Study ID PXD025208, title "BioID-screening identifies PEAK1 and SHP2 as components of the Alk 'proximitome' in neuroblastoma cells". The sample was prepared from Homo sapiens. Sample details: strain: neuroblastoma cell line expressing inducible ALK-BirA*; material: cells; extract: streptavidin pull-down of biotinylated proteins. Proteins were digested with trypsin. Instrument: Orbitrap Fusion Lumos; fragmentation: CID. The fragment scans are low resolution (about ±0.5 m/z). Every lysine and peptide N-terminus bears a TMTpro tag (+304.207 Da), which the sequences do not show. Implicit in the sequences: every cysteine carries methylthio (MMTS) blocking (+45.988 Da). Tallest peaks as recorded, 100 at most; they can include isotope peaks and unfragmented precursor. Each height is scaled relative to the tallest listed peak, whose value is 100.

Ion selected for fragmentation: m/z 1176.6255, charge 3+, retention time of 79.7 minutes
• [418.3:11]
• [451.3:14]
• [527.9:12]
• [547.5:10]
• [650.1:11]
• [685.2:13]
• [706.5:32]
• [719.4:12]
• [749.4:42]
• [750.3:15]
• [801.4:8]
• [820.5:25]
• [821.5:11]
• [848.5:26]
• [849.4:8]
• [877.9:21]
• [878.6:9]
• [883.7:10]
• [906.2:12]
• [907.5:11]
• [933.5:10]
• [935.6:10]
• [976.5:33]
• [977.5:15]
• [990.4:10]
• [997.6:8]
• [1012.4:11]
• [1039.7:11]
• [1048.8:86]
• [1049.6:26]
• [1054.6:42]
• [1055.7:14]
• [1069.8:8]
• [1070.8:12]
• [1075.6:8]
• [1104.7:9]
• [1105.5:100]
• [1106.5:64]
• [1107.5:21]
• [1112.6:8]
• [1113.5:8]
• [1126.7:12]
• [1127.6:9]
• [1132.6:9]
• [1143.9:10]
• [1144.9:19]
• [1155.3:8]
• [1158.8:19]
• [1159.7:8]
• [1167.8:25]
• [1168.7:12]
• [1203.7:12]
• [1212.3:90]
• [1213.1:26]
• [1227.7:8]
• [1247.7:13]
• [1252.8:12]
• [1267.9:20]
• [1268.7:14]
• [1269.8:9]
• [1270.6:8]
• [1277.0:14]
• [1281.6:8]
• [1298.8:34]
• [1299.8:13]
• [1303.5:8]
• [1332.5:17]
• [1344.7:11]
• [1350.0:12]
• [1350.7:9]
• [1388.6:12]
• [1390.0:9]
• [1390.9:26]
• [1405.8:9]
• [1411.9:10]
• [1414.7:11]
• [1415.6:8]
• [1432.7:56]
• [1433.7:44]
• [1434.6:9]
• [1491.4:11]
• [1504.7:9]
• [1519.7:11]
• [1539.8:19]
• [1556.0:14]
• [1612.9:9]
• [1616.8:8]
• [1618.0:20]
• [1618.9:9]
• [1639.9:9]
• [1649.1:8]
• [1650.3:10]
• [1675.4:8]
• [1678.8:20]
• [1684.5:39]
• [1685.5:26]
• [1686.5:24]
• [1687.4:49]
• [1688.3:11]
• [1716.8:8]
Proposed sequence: IESDVQEPTEPEDDLDIMLGNKK (99%)
Modified residues: only the fixed ones
Molecular formula: C134[13C]21H254N30[15N]6O53S
Mass error: +0.4 ppm
Intensity explained: 50%
Bonds covered: 16 of 22
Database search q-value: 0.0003
Species: Homo sapiens
Precursor neutral mass: 3526.855 Da
Matched peaks: b1 = 418.3, y1 = 451.3, y4(2+) = 527.9, y6(2+) = 650.1, y7(2+) = 706.5, b4 = 749.4, b4+i = 750.3, b5 = 848.5, b5+i = 849.4, y2 = 883.7, y11(2+) = 935.6, b6 = 976.5, b6+i = 977.5, y3 = 997.6, y13(2+) = 1048.8, y4 = 1054.6, y4+i = 1055.7, b7 = 1105.5, b7+i = 1106.5, y5 = 1167.8, y5+i = 1168.7, y16(2+) = 1212.3, y17(2+) = 1277.0, y6 = 1298.8, y6+i = 1299.8, y7 = 1411.9, b10-H2O = 1414.7, b10 = 1432.7, b10+i = 1433.7, y21(2+) = 1491.4, y22(2+) = 1556.0, y9 = 1639.9